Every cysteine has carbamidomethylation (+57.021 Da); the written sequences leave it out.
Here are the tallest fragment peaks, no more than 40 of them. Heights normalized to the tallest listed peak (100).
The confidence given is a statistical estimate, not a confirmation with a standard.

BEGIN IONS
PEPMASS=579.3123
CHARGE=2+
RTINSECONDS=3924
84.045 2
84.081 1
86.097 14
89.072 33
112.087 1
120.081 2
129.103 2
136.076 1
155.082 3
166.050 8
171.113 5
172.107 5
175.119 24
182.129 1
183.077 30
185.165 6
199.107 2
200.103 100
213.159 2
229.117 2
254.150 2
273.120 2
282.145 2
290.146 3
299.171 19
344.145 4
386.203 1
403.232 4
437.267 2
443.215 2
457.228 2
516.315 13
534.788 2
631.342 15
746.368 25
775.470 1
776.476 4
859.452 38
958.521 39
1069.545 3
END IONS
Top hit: AQVIDDLIDR
Confidence: 99%
Modifications: none; Theoretical neutral mass: 1156.6088 Da; Precursor mass error: +1.1 ppm; Bond coverage: 8 of 9; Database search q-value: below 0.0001; Precursor neutral mass: 1156.610 Da; Stretches of unproven order: A1-Q2
Assignments:
175.119  y_1
290.146  y_2
403.232  y_3
516.315  y_4
631.342  y_5
746.368  y_6
859.452  y_7
958.521  y_8
200.103  b_2
299.171  b_3
273.120  y_2-NH3
386.203  y_3-NH3
1069.545  y_9-NH3
534.788  y_9-H2O²⁺
183.077  b_2-NH3
282.145  b_3-NH3
172.107  a_2
185.165  internal VI-CO
213.159  internal VI
229.117  internal ID
344.145  internal IDD
443.215  internal VIDD
457.228  internal IDDL
84.045  immonium Q-NH3
86.097  immonium L/I
112.087  immonium R-NH3

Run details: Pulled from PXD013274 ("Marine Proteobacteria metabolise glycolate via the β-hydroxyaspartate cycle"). organism=Paracoccus denitrificans PD1222. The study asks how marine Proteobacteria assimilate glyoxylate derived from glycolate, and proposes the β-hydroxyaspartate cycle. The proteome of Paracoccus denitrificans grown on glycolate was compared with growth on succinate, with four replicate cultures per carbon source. Proteins were proteolysed with trypsin. Mass spectrometer: Q Exactive.